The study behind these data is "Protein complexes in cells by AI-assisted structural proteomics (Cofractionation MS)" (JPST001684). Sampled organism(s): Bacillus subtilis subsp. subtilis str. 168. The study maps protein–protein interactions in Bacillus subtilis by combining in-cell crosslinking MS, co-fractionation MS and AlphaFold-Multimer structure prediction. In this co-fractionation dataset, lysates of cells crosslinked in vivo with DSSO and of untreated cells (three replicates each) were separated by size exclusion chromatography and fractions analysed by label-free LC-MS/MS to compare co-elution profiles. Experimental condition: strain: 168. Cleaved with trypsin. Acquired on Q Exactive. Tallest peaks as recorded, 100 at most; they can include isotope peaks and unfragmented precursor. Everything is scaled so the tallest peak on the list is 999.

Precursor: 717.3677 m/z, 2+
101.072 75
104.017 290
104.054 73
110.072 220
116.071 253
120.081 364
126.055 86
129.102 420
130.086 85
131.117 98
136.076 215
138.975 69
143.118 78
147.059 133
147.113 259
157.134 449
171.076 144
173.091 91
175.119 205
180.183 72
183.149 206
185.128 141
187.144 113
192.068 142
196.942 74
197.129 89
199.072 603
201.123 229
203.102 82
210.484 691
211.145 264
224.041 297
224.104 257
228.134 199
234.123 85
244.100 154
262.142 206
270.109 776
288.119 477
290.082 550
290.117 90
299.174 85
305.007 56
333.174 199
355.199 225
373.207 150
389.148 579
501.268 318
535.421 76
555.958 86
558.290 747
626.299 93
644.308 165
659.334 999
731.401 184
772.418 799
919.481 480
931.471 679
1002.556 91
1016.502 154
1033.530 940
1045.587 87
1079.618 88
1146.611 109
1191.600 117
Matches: {"ESAINFLTGPAADK": 0.99}
Calculated mass: 1432.7198 Da
Protein: Putative formate dehydrogenase YrhE (yrhE, Q795Y4)
Taxon: Bacillus subtilis
Precursor neutral mass: 1432.721 Da
Stretches of unproven order: E1-A3, P10-A11
Peaks accounted for: 120.081 = immonium F | 129.102 = y1-H2O | 130.086 = y1-NH3 | 147.113 = y1 | 157.134 = internal-AI-CO | 185.128 = internal-AI | 199.072 = b2-H2O | 228.134 = internal-IN | 262.142 = y2 | 270.109 = b3-H2O | 288.119 = b3 | 333.174 = y3 | 501.268 = y5 | 558.290 = y6 | 644.308 = b6-H2O | 659.334 = y7 | 772.418 = y8 | 919.481 = y9 | 1016.502 = y10-NH3 | 1033.530 = y10 | 1146.611 = y11